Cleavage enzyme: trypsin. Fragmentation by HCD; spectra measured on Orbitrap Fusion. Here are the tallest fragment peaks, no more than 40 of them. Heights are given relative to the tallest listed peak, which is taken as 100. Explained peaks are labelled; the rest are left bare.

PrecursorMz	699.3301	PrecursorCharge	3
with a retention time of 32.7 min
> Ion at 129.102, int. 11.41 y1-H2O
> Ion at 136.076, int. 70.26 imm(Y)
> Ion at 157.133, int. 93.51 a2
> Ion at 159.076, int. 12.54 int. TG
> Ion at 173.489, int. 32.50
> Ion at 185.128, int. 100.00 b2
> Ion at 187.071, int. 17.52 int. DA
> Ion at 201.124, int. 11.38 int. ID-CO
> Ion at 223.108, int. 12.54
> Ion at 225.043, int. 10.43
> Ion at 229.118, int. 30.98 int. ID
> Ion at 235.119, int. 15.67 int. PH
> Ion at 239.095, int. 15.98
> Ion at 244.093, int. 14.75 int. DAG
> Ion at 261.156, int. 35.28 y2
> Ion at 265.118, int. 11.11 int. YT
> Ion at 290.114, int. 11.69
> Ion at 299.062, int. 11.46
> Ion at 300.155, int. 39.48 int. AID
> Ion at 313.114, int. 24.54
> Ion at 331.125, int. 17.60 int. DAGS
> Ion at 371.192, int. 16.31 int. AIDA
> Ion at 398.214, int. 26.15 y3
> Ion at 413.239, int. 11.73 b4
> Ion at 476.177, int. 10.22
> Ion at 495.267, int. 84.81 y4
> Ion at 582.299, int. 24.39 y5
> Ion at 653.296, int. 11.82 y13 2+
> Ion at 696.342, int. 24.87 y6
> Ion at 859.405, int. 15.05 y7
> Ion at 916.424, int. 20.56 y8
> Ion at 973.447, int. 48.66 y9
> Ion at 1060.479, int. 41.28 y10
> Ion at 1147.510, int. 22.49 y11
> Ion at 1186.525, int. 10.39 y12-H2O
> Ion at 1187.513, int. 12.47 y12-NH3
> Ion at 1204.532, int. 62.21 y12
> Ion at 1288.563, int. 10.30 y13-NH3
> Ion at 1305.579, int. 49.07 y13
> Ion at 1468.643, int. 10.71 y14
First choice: LAIDAGSYTGSSGGYNSPHNK
Match probability: 99%
Precursor error: +3.7 ppm
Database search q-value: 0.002
Peptide ends: one end was not made by the enzyme